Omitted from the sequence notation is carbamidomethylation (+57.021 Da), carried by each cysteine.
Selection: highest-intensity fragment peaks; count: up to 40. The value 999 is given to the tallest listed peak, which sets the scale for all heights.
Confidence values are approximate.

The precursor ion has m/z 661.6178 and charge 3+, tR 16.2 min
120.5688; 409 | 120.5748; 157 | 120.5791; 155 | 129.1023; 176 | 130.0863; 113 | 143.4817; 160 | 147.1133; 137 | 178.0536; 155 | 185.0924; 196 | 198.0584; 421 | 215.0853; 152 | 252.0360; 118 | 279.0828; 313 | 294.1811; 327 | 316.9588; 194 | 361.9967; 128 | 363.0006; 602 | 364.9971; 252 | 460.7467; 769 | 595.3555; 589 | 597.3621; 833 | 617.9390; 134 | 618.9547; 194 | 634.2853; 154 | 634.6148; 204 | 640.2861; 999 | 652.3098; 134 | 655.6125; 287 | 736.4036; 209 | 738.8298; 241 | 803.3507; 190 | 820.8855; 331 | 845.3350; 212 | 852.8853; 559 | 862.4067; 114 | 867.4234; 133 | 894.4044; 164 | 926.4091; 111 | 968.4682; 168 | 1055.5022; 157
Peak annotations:
y1-H2O: 129.1023
y1-NH3: 130.0863
y1: 147.1133
b2-CH4SO: 215.0853
b2: 279.0828
y2: 294.1811
y15^3: 617.9390
y5-H2O: 634.2853
precursor-CH4SO^3: 640.2861
precursor-H2O^3: 655.6125
y12^2: 738.8298
y13^2: 803.3507
y14-CH4SO^2: 820.8855
b14^2: 845.3350
y14^2: 852.8853
y7: 867.4234
y15-CH4SO^2: 894.4044
y15^2: 926.4091
y8: 968.4682
y9: 1055.5022
Assignment: MM[Oxidation]VEHM[Oxidation]HSTSKNDEFK
Conf.: likely, 80%
Also possible: M[Oxidation]MVEHM[Oxidation]HSTSKNDEFK - long shot, 15%
From protein: Condensin complex subunit 1 (dpy-28, Q9U2M1)
Species: Caenorhabditis elegans
Neutral mass: 1981.832 Da

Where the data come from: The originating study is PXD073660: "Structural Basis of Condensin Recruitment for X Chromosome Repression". The material is from Caenorhabditis elegans. The study asks how the C. elegans dosage compensation condensin IDC is recruited to the X chromosomes and identifies SDC-3 as an adaptor binding the DPY-27 elbow. Purified recombinant condensin IDC subcomplexes and SDC-3 fragments were cross-linked with BS3 and analysed by cross-linking mass spectrometry to support cryo-EM structural modelling. Conditions of this sample: treatment: BS3 cross-linking; dose: 0.5 mM BS3; extract: in-gel trypsin digest of cross-linked bands. The sample was digested using trypsin. The data come from Orbitrap Ascend.